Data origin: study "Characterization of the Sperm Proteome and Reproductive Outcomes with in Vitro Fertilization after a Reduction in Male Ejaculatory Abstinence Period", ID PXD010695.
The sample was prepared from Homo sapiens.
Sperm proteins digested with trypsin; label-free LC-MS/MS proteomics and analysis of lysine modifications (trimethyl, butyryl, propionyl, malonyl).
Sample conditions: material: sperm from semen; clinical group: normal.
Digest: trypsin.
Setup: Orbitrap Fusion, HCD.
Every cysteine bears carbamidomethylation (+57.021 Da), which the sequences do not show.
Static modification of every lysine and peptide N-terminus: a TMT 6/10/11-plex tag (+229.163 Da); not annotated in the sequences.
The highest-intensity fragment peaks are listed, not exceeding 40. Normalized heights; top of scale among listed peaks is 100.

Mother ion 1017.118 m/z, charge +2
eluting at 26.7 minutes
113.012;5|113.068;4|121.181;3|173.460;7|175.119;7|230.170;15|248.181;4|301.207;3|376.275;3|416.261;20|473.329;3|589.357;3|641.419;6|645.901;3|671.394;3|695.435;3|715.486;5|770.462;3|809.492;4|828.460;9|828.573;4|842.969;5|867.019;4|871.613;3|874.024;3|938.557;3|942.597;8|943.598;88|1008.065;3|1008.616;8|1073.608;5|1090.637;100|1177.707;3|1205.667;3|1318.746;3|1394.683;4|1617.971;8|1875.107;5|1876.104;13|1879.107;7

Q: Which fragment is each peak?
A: [(175.119, "y1"), (230.170, "whole tag"), (301.207, "b1"), (416.261, "y3"), (589.357, "b7++"), (645.901, "b8++"), (695.435, "b9++"), (715.486, "b3"), (809.492, "b11++"), (828.573, "b4"), (867.019, "y13++"), (943.598, "b5"), (1073.608, "y9-NH3"), (1090.637, "y9"), (1177.707, "b7"), (1205.667, "y10"), (1318.746, "y11"), (1617.971, "b11")]

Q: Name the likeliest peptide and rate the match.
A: AGKLDPHLVLDQLR
Chance of being right: 99%

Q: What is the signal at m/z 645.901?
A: m/z 645.901 is due to b8++, that is, the first 8 residues (AGKLDPHL), charge 2+.

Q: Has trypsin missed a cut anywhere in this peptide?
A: 1 missed: after K3.

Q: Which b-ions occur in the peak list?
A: b1, b3, b4, b5, b7, b8, b9 and b11.